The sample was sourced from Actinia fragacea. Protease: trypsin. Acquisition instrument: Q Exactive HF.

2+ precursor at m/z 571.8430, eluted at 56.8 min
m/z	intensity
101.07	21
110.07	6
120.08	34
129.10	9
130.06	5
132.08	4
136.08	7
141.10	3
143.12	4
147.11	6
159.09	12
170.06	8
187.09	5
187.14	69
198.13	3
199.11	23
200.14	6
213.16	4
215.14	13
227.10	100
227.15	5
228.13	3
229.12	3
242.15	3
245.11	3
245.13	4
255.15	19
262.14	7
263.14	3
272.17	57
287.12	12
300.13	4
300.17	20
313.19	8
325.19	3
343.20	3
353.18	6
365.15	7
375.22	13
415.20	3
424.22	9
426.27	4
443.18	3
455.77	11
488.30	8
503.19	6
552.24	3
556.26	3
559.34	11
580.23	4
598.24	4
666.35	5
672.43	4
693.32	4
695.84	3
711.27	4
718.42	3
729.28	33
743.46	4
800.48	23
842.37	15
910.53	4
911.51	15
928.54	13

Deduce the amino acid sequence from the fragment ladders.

Converting the precursor at m/z 571.8430 (2+) to neutral mass gives 1141.671 Da.

y series, C-terminal residue first, counted from water plus a proton (19.018):
y1 147.11: +128.09 = K
y2 262.14: +115.03 = D
y3 375.22: +113.08 = L/I
y4 488.30: +113.08 = L/I
y5 559.34: +71.04 = A
y6 672.43: +113.09 = L/I
y7 743.46: +71.03 = A
y8 800.48: +57.02 = G
y9 928.54: +128.06 = Q
MH+ - last y ion: 214.14 = tentatively L/I + T, order unknown

b ladder as read from the N-terminus, with a proton (1.007) as the base:
b2 215.14: +214.13 = tentatively L/I + T, order unknown
b3 343.20: +128.06 = Q

Putting the steps together: (214.13 Da)QGALALLDK. This is not a full sequence. Any L could be I.

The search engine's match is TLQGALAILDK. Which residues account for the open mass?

TL accounts for the 214.13 gap (calc. 214.132).
Whole peptide: calculated 1141.671 Da, measured 1141.671.

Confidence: confident
What each peak is:
ion	m/z
Imm-Q	101.07
y(1)-H2O	129.10
y(1)	147.11
a(2)	187.14
b(2)	215.14
internal GAL	242.15
y(2)-NH3	245.11
y(2)	262.14
internal GALA	313.19
b(3)-H2O	325.19
b(3)	343.20
y(3)	375.22
y(9)-H2O²⁺	455.77
y(4)	488.30
y(5)	559.34
y(6)	672.43
y(7)	743.46
y(8)	800.48
y(9)-H2O	910.53
y(9)-NH3	911.51
y(9)	928.54